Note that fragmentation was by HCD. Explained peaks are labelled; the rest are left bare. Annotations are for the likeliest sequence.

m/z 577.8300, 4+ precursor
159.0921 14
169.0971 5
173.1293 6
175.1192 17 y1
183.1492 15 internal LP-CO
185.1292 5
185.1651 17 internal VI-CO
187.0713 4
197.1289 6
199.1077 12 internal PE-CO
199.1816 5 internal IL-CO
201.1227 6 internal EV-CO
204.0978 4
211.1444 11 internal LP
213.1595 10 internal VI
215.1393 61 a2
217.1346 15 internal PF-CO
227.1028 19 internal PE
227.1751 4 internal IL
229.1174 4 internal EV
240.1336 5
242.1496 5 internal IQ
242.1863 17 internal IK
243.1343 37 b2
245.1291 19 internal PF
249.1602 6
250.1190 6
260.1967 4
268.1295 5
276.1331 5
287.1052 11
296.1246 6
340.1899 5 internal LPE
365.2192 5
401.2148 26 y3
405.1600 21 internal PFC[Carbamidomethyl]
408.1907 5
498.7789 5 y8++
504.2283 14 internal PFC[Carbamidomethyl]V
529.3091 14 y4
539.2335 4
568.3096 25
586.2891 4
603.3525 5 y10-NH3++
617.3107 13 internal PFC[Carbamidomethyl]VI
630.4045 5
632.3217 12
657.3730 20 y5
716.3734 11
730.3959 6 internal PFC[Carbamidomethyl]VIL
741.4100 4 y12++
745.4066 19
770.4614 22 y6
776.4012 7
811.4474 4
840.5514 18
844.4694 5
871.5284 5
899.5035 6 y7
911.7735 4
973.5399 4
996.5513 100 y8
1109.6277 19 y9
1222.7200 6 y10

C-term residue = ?
R, that is, arginine.

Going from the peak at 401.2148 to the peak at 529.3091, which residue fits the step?
Between the peaks lies a gap of 128.0943, matching lysine (K), for which the residue mass is 128.0950.

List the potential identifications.
LEVIKPFC[Carbamidomethyl]VILPEIQKPER (fairly confident)

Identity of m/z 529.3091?
The identity of the m/z 529.3091 peak is y4: the last 4 residues (KPER), charge 1+.

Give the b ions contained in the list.
b2.

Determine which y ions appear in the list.
y1, y3, y4, y5, y6, y7, y8, y9, y10 and y12.

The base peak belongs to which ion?
Assignment for m/z 996.5513: y8, i.e. the last 8 residues (PEIQKPER), charge 1+.